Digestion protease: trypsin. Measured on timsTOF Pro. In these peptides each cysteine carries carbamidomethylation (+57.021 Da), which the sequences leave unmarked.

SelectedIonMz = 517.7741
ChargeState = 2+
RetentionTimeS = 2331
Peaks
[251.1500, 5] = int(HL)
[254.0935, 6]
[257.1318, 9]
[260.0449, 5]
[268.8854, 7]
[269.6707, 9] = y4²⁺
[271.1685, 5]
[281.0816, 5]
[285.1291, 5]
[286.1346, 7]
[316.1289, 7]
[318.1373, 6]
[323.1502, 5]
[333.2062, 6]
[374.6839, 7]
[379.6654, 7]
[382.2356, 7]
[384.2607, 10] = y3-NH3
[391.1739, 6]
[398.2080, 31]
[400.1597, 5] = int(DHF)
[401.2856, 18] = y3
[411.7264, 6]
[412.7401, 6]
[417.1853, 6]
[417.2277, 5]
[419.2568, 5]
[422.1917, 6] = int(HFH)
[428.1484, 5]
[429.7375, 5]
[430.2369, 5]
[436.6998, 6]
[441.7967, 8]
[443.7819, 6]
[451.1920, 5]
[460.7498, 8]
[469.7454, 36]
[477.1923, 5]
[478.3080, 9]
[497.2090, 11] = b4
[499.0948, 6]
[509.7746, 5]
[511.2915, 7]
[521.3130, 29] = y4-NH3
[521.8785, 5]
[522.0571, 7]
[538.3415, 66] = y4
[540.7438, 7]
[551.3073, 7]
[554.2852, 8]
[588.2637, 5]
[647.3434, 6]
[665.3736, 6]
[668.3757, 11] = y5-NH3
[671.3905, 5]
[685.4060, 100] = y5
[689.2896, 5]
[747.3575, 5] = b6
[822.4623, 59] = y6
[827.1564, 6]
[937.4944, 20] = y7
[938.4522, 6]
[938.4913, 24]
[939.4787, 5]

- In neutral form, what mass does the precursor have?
  1033.534 Da; that is (m/z − 1.00728) times 2.

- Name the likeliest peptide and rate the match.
  PDHFHLLR (0.99)

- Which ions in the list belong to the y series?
  y3, y4, y5, y6 and y7.

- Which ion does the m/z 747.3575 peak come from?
  Assignment for m/z 747.3575: b6, i.e. the first 6 residues (PDHFHL), charge 1+.

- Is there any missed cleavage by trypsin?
  No, none.

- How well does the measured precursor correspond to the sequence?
  That is an error of -11.7 ppm, since the calculated m/z is 517.7802.